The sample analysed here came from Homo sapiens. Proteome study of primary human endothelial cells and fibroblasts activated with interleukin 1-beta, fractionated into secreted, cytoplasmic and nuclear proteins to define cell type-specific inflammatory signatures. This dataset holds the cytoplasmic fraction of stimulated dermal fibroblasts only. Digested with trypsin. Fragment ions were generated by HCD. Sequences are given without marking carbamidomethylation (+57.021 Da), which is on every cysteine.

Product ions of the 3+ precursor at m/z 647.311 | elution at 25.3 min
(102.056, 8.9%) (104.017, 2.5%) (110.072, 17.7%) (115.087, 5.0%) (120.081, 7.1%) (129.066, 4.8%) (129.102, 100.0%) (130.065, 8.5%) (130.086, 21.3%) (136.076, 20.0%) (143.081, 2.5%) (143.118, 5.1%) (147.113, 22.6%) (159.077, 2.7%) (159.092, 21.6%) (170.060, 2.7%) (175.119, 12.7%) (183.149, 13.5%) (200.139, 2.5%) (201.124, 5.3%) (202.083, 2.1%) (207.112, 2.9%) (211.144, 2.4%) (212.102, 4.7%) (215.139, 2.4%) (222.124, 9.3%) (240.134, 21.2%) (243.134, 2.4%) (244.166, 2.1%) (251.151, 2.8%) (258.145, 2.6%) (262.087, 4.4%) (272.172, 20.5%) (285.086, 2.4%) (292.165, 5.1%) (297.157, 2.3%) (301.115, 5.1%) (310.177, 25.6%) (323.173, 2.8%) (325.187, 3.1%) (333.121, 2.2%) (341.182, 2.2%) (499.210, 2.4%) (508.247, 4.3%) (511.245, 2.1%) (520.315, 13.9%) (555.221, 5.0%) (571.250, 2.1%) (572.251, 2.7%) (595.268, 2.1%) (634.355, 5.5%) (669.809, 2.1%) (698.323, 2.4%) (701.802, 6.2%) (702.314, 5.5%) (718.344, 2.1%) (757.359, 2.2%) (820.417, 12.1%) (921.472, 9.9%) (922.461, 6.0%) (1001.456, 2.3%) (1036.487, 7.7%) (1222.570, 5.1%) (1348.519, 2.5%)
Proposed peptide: EKM[Oxidation]NAKWDTGENPIYK (confidence 99%)
Formula: C85H130N22O28S | Calculated mass: 1938.9146 Da | Share of listed intensity explained: 69% | Precursor neutral mass: 1938.911 Da | Order not shown by the fragments: E1-K2, M3-K6, G10-E11, P13-I14
Fragment annotation: {"102.056": "a1", "129.102": "y1-18", "130.086": "y1-17", "136.076": "imm. Y", "147.113": "y1", "159.077": "TG internal", "159.092": "imm. W", "183.149": "PI-28 internal", "200.139": "AK internal", "211.144": "PI internal", "212.102": "NP internal", "240.134": "b2-18", "258.145": "b2", "262.087": "M[Oxidation]N internal", "292.165": "y2-18", "301.115": "GEN internal", "310.177": "y2", "325.187": "NPI internal", "333.121": "M[Oxidation]NA internal", "341.182": "b3-64", "520.315": "y4", "572.251": "b5-18", "634.355": "y5", "701.802": "b12-18^2+", "718.344": "b6", "820.417": "y7", "921.472": "y8", "1001.456": "b8-18", "1036.487": "y9", "1222.570": "y10"}